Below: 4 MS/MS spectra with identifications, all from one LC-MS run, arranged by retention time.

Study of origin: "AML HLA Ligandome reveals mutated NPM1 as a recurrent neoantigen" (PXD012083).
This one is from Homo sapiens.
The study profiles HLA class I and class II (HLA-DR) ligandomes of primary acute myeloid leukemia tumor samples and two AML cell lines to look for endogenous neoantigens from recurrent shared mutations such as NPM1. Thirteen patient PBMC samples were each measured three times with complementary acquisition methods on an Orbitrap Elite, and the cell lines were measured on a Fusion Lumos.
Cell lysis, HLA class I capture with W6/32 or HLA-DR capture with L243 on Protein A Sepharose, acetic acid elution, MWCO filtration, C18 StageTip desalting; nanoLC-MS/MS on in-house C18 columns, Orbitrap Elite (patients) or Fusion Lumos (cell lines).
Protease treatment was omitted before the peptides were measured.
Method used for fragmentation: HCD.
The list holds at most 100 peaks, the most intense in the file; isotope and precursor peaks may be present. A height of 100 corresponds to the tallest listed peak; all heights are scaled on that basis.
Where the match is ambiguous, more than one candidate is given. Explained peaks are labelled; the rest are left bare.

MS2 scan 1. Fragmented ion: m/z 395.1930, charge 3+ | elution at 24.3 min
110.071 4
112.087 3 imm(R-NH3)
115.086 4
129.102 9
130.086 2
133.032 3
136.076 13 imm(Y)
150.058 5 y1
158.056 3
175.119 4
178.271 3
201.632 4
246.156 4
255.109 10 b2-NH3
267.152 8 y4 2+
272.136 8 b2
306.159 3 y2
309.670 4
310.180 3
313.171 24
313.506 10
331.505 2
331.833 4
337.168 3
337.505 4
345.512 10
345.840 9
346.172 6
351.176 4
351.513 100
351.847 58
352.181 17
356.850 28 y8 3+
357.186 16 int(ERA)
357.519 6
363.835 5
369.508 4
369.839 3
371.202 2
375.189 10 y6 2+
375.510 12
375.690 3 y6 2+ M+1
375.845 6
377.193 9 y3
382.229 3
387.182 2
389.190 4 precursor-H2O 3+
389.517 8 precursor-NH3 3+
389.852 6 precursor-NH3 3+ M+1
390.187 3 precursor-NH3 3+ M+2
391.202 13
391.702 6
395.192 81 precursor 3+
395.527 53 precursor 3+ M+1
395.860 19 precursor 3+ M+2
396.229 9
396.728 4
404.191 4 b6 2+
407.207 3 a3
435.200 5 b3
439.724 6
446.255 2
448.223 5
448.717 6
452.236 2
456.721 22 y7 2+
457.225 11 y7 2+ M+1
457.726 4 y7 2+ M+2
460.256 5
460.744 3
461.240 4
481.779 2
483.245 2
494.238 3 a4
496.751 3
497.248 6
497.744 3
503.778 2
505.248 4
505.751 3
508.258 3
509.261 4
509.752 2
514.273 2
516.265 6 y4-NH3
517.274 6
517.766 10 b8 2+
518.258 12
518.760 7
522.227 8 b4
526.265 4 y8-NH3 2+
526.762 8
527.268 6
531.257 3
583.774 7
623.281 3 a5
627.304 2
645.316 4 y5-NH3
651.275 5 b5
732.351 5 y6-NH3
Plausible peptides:
1. DRYSERARM - 99%

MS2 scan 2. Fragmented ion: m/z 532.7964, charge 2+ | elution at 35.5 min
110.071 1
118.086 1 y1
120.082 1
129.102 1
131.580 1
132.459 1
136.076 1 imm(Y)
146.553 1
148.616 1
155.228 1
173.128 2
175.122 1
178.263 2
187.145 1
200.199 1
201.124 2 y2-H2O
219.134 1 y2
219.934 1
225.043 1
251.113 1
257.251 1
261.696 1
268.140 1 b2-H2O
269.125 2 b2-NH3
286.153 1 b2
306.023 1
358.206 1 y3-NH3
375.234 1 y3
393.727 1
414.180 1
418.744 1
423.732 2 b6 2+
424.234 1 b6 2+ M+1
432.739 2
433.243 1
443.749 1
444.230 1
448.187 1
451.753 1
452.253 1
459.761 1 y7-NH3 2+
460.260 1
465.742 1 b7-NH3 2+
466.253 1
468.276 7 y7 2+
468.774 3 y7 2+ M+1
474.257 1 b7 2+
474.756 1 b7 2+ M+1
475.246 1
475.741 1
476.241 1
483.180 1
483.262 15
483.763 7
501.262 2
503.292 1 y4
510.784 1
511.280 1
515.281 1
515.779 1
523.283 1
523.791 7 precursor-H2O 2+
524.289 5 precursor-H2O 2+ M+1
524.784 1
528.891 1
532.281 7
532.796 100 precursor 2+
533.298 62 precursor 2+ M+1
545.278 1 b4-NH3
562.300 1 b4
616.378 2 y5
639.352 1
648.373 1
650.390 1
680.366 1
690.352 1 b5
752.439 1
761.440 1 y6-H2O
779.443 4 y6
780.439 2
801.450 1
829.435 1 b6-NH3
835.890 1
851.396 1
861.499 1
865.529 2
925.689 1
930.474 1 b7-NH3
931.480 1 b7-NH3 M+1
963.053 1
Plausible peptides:
1. ERYLQRTV - 99%

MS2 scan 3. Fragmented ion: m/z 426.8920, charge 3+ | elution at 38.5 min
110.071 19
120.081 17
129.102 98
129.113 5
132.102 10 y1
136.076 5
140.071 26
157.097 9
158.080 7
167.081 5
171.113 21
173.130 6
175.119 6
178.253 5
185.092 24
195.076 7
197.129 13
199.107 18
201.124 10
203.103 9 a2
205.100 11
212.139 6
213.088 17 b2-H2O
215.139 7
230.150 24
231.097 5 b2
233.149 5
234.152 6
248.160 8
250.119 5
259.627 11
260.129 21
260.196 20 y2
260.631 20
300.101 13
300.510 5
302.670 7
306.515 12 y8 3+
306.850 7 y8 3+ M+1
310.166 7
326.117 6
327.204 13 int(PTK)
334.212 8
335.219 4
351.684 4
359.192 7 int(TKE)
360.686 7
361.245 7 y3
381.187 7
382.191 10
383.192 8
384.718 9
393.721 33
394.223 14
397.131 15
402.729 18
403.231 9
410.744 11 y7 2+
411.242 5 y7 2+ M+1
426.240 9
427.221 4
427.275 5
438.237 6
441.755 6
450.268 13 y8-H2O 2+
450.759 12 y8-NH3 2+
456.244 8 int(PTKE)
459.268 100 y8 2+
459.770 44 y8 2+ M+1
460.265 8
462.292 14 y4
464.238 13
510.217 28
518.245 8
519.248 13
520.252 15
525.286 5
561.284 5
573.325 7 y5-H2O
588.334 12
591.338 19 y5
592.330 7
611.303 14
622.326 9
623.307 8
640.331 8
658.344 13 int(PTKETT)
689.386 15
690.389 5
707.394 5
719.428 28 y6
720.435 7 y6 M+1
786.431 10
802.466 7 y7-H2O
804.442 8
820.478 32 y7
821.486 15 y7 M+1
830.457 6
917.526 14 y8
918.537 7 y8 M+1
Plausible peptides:
1. ETMPTKETTKL - 99%

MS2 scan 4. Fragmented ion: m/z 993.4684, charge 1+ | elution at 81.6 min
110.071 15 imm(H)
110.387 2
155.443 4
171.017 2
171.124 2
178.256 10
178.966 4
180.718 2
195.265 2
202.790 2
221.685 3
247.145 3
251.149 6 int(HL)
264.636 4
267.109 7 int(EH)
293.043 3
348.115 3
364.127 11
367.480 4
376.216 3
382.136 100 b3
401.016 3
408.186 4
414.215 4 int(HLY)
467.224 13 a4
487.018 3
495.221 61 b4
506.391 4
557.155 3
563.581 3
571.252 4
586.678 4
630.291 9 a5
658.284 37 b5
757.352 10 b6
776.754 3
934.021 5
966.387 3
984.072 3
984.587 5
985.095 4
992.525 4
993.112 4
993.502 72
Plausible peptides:
1. DEHLYVAF - 90%